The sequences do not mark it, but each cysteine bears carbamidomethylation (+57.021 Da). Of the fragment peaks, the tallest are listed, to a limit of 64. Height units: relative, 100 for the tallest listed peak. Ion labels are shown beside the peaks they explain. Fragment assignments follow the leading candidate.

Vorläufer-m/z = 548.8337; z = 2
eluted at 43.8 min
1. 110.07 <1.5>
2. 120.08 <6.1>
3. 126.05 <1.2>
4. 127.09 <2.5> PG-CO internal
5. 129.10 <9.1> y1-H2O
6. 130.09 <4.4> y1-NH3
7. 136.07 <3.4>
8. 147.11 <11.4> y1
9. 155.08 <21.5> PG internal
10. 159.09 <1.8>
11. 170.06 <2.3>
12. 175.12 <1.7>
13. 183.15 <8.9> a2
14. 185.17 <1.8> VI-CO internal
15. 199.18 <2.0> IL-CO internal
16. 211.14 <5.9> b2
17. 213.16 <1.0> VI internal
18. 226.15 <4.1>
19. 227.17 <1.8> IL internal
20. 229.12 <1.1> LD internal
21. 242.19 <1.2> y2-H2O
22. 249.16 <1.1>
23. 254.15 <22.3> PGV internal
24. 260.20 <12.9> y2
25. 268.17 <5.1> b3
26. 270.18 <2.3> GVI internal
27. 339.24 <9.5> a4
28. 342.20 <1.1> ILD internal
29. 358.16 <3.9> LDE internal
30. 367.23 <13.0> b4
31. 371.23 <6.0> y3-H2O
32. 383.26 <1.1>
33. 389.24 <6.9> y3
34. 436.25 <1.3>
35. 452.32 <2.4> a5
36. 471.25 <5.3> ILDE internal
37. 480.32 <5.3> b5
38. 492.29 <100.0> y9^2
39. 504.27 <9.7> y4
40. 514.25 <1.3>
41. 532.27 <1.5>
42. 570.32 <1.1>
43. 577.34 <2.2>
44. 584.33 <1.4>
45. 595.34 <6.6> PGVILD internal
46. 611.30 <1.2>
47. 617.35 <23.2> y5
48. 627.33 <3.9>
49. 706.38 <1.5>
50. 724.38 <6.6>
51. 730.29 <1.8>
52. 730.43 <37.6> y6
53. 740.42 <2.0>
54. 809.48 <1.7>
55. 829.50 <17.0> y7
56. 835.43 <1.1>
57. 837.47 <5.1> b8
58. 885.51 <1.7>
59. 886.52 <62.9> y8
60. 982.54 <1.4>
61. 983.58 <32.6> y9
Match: IPGVILDELK, probability 99%
Calculated mass: 1095.6540 Da
Precursor mass error: -1.0 ppm
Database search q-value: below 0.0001
Organism: Saccharomyces cerevisiae
Residues the ladder does not order: none

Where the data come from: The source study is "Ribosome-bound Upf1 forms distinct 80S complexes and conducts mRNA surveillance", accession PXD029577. Sample origin: Saccharomyces cerevisiae. Sample conditions: method: Orbitrap Fusion Lumos, C-terminal FLAG tag dataset. The digestion used trypsin.